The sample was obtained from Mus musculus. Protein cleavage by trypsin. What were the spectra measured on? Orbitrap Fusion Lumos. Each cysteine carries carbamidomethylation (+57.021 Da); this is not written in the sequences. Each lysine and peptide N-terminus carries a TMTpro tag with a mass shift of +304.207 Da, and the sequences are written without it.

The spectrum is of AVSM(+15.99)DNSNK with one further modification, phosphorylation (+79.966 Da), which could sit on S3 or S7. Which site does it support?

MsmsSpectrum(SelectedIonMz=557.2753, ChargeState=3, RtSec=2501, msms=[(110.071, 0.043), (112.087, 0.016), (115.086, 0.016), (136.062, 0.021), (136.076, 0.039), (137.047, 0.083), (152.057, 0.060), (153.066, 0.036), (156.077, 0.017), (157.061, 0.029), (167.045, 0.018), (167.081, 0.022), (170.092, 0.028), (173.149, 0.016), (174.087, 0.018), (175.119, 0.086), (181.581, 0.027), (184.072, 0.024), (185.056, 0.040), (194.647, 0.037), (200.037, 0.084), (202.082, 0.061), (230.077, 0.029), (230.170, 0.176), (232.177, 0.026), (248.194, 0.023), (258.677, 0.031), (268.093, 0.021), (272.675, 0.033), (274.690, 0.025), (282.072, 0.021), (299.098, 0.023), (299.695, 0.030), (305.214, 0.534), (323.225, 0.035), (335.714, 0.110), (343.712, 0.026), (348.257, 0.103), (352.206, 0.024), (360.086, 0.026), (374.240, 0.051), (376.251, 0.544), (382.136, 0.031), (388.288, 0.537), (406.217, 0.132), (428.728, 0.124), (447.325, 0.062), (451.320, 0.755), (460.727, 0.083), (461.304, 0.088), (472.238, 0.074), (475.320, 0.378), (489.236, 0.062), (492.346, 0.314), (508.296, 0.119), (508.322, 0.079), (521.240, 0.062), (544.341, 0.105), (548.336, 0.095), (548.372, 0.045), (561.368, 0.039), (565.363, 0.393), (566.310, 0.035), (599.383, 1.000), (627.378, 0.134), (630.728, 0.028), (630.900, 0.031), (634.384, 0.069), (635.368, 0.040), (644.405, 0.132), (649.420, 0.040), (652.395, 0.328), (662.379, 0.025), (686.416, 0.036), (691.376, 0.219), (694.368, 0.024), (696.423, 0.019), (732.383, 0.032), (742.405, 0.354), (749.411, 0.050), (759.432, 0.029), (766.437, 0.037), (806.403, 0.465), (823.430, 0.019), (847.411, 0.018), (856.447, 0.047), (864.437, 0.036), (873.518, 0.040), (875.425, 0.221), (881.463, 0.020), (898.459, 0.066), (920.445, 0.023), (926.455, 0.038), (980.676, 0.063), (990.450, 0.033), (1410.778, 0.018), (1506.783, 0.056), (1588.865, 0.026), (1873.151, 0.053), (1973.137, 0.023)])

Site assignment: S3 (AVS(+79.97)M(+15.99)DNSNK). y3 at 652.395, y4 at 766.437 and y5 at 881.463 can be matched with the modification on S3, but not with it on S7.

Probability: 99%
Ion assignments: 305.214 whole tag, 348.257 a1, 376.251 b1, 447.325 a2, 451.320 y1, 475.320 b2, 544.341 b3-H3PO4, 548.336 y2-NH3, 565.363 y2, 634.384 y3-H2O, 635.368 y3-NH3, 652.395 y3, 691.376 b4-H3PO4, 749.411 y4-NH3, 766.437 y4, 806.403 b5-H3PO4, 864.437 y5-NH3, 881.463 y5, 920.445 b6-H3PO4